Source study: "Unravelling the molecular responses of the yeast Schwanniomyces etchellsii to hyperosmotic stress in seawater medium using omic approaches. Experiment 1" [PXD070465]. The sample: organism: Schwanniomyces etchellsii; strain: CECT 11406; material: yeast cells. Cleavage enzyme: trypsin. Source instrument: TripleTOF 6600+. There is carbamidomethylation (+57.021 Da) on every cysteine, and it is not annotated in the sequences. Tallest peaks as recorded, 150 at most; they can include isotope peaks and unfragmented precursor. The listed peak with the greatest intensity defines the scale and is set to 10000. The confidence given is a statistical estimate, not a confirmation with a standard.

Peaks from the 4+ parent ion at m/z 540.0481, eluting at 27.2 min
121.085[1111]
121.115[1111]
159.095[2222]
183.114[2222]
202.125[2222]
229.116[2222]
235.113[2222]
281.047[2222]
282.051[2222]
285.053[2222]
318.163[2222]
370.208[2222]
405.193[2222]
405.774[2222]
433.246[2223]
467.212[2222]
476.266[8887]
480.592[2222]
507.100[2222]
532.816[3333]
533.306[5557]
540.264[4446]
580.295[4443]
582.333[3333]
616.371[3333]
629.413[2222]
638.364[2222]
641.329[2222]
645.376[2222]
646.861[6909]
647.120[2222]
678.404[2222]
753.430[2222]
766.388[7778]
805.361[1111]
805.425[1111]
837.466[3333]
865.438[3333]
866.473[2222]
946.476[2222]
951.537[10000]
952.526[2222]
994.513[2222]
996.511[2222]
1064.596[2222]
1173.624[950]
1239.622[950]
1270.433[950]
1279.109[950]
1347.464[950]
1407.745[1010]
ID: TIHDLWVEVLPTHPATISK (prob. 90%)
Mass error: +0.1 ppm
Interpreted peaks:
| m/z | ion |
|---|---|
| 616.371 | y6 |
| 753.430 | y7 |
| 951.537 | y9 |
| 476.266 | y9++ |
| 1064.596 | y10 |
| 532.816 | y10++ |
| 582.333 | y11++ |
| 646.861 | y12++ |
| 766.388 | b6 |
| 994.513 | b8 |
| 638.364 | y12-NH3++ |
| 837.466 | y15-NH3++ |